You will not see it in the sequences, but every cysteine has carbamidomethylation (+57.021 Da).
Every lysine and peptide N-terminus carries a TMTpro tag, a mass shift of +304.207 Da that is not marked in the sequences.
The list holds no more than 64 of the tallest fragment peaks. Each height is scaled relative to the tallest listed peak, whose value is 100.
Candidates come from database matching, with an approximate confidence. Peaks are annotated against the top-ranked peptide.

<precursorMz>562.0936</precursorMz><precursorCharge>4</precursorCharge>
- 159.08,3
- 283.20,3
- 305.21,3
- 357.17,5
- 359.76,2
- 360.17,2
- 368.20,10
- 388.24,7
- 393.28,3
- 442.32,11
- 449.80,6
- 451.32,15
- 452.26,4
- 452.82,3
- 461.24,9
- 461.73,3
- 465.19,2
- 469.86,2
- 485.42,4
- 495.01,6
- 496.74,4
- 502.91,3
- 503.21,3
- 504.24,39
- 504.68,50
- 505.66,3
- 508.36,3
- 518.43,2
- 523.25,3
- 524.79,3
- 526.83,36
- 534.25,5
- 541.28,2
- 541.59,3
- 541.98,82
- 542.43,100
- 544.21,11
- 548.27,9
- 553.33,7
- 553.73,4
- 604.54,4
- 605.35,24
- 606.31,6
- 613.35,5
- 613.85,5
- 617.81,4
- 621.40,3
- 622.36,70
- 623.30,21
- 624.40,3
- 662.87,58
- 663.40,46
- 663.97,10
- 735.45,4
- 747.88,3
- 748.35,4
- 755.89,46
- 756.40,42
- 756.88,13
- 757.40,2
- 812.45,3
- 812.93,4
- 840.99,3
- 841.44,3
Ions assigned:
* 451.32 = y1+ +K
* 622.36 = y3+ +GN
* 735.45 = y4+ +L
* 368.20 = y4++
* 461.24 = y5++ +W
* 662.87 = b6++
* 755.89 = b7++ +W
* 548.27 = y2-NH3+
* 605.35 = y3-NH3+
* 159.08 = imm(W)
* 452.26 = y1+ 13C
* 606.31 = y3-NH3+ 13C
* 623.30 = y3+ 13C
Proposed sequence: KYDPLVWLGNK
P(correct): 99%
Mods: only the fixed ones
Elemental formula: C88[13C]21H172N18[15N]6O25
Monoisotopic mass: 2244.3452 Da
Mass error: +0.0 ppm
From protein: Succinate dehydrogenase iron-sulfur protein (KY5_5205c, A0A291QFI7)
Taxon: Streptomyces formicae
Measured neutral mass: 2244.345 Da

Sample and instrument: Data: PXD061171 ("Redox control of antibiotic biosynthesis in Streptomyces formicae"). In terms of species, the sample is from Streptomyces formicae. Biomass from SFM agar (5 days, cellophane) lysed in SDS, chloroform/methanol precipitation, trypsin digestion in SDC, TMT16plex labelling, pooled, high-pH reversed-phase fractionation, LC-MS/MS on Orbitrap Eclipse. Conditions of this sample: material: whole-cell biomass; medium: SFM agar; time: 5 days growth. Digestion protease: trypsin. Acquisition details: instrument Orbitrap Eclipse, fragmentation CID. Fragment masses are of low resolution, good to about 0.5 m/z.